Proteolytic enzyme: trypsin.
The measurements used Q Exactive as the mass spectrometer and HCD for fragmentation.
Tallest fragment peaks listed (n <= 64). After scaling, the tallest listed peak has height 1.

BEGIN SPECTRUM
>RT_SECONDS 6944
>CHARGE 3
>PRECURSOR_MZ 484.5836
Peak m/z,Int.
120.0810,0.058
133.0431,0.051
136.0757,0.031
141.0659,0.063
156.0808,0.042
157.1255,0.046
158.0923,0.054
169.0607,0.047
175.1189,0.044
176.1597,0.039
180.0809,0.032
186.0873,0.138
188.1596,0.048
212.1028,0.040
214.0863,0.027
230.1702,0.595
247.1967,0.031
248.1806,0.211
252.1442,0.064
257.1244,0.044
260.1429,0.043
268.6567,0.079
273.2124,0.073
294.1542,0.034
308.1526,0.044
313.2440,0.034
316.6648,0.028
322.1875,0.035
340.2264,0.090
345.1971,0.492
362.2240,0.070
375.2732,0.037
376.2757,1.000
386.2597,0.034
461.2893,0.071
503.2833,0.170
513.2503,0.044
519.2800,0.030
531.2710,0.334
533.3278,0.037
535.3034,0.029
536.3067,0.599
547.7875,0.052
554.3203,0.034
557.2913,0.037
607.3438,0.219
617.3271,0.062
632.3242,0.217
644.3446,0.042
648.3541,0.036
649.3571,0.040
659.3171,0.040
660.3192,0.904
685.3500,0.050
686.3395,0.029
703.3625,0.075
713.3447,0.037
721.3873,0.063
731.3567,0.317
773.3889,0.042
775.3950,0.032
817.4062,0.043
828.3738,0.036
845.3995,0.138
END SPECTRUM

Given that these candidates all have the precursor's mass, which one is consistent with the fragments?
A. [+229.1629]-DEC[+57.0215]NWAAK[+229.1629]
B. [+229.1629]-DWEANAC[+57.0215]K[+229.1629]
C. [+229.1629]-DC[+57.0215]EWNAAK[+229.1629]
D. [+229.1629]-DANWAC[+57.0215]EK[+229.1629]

[+229.1629]-DWEANAC[+57.0215]K[+229.1629], candidate B. b and y ions matched: 2 for A, 10 for B, 2 for C and 2 for D.

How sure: near certain
Annotated peaks: 376.2757 = y(1); 536.3067 = y(2); 268.6567 = y(2)(2+); 607.3438 = y(3); 721.3873 = y(4); 345.1971 = b(1); 531.2710 = b(2); 660.3192 = b(3); 731.3567 = b(4); 845.3995 = b(5); 519.2800 = y(2)-17; 260.1429 = y(2)-17(2+); 775.3950 = y(5)-17; 713.3447 = b(4)-18; 828.3738 = b(5)-17; 503.2833 = a(2); 632.3242 = a(3); 703.3625 = a(4); 817.4062 = a(5); 158.0923 = internal-AN-28; 186.0873 = internal-AN; 257.1244 = internal-ANA; 133.0431 = immonium C(cam); 230.1702 = tag ion